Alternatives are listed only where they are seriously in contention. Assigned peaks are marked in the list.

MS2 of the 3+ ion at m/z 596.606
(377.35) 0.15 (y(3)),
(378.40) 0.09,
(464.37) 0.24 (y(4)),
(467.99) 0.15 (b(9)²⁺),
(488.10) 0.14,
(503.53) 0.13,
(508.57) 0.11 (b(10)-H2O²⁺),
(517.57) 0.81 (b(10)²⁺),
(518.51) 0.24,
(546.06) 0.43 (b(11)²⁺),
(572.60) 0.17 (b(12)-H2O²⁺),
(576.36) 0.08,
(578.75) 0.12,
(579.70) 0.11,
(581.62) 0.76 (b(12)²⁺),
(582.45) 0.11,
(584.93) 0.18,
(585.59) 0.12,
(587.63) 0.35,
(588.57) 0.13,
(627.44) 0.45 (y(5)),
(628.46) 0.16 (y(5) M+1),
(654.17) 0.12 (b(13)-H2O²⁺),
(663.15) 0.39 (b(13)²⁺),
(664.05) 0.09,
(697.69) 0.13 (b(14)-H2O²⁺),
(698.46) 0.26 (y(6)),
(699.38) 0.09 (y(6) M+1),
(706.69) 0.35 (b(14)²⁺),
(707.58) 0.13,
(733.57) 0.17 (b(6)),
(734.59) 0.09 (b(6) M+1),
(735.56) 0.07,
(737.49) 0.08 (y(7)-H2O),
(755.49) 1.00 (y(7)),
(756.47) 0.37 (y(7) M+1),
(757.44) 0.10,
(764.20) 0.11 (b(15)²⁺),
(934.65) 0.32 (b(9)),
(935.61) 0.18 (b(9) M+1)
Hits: {"HYLSMTSGGVGAYSDSR": 0.99}
Taxon: Selaginella moellendorffii | Residues whose order the peaks leave open: H1-T6, S7-G9, S16-R17

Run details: Organism: Selaginella moellendorffii. The digestion used trypsin. Spectrometer: Orbitrap Fusion Lumos. Fragments were measured at unit resolution, so match them within 0.5 m/z.